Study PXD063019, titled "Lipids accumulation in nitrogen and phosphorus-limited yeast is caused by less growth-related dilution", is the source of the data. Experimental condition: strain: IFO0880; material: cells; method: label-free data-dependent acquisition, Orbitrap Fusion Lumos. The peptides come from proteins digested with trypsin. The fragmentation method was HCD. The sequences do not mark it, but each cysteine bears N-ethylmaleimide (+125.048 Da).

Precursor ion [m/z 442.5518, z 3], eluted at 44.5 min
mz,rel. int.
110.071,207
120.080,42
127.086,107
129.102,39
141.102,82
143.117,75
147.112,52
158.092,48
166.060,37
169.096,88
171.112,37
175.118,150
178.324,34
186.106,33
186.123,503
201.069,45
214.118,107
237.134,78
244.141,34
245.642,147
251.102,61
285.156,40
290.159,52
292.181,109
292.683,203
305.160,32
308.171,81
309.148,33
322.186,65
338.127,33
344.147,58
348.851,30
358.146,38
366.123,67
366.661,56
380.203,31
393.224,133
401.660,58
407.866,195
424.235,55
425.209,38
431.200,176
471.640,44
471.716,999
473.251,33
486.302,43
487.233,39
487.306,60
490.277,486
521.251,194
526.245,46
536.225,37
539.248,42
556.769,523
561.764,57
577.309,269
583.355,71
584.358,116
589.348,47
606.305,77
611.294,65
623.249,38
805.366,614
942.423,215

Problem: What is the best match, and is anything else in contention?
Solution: NVAVHCSPAFR
Estimated confidence: 0.99

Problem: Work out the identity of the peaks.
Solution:
175.118 y1
322.186 y2
393.224 y3
490.277 y4
245.642 y4++
577.309 y5
805.366 y6
942.423 y7
471.716 y7++
521.251 y8++
556.769 y9++
606.305 y10++
214.118 b2
285.156 b3
158.092 y1-NH3
305.160 y2-NH3
473.251 y4-NH3
366.661 b6-NH3++
186.123 a2
141.102 internal-PA-CO
143.117 internal-VA-CO
169.096 internal-PA
171.112 internal-VA
237.134 internal-VH
308.171 internal-AVH
338.127 internal-HC-CO
366.123 internal-HC
536.225 internal-AVHC
110.071 imm H
120.080 imm F

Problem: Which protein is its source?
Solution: Small ribosomal subunit protein uS17 (AAT19DRAFT_13898, A0A2T0AA83, Rhodotorula toruloides), residues 106 to 116 (shared; other genes: 2).